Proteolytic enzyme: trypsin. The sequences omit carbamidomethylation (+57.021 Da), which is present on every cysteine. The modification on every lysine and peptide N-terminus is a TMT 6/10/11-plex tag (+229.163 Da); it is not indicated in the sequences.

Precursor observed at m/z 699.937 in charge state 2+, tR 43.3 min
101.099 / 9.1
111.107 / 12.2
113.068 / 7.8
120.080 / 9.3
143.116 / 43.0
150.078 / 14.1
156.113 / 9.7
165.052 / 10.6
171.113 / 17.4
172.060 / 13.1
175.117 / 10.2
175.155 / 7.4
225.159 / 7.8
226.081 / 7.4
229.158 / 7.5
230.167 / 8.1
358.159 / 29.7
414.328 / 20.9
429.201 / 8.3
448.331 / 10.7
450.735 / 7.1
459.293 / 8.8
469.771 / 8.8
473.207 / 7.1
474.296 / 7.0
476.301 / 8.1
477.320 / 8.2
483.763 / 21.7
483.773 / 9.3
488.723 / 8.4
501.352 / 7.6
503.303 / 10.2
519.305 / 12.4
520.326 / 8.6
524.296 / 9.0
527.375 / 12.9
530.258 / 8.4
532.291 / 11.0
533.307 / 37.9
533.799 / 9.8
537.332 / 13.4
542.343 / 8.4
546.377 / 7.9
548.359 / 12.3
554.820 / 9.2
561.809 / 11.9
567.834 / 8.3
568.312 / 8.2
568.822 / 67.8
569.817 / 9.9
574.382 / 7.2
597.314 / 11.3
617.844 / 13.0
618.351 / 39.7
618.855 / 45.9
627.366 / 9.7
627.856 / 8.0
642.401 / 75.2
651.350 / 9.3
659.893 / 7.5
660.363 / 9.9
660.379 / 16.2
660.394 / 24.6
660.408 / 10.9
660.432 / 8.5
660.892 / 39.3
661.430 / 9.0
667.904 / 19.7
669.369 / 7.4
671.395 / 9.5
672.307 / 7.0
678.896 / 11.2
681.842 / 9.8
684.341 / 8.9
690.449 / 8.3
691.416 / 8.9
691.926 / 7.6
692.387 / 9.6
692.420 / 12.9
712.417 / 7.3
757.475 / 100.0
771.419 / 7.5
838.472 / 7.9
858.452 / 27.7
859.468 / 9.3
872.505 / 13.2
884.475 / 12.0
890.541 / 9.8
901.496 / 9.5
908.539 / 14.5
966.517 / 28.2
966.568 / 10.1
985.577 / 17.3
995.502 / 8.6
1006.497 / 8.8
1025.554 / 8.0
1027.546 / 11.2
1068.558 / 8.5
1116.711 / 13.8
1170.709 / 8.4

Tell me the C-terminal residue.
K = lysine.

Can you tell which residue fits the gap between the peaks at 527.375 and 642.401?
Gap of 115.026 observed, consistent with residue mass 115.027 for aspartate (D).

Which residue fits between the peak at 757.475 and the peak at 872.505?
The spacing of 115.030 matches aspartate (D), whose residue mass is 115.027.

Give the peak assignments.
660.432 is y4; 757.475 is y5; 872.505 is y6; 985.577 is y7; 527.375 is b3; 642.401 is b4; 966.568 is b7; 691.416 is prec-NH3^2

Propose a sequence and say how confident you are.
ALLDPLNGK
Match probability: 0.98

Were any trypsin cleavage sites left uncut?
There are none.

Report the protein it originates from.
Protein HGH1 homolog (HaLaN_15050, A0A699ZGT5, Haematococcus lacustris), residues 240 to 248 (not unique: other genes encoding it, 1).

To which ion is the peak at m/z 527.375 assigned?
The annotation at m/z 527.375 is b3, which stands for the first 3 residues (ALL), charge 1+.

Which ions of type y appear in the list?
y4, y5, y6 and y7.